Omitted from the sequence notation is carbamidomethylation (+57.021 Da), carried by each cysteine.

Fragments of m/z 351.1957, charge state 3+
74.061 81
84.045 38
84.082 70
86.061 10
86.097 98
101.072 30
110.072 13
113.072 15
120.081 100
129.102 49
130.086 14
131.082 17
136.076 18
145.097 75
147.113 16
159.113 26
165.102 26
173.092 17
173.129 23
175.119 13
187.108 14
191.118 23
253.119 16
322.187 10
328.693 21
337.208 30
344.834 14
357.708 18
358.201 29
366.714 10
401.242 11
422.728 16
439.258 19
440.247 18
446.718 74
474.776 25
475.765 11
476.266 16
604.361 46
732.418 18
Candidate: TAFQGMLRK
Conf.: 99%
Other contenders: none in contention
Modifications: none
Monoisotopic mass: 1050.5644 Da
Explained intensity: 61%
Protein: Induced myeloid leukemia cell differentiation protein Mcl-1 (MCL1, Q07820)
Position in protein: 226-234
Taxon: Homo sapiens
Ion assignments:
- 74.061: y1 2+
- 84.045: immonium Q-NH3
- 84.082: immonium K-NH3
- 86.097: immonium L/I
- 101.072: immonium Q
- 120.081: immonium F
- 129.102: y1-H2O
- 130.086: y1-NH3
- 145.097: a2
- 147.113: y1
- 173.092: b2
- 358.201: y6-NH3 2+
- 366.714: y6 2+
- 440.247: y7 2+
- 475.765: y8 2+
- 604.361: y5
- 732.418: y6

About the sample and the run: Taxonomy: Homo sapiens. The sample: material: glioblastoma cell line cells. Ions fragmented via HCD.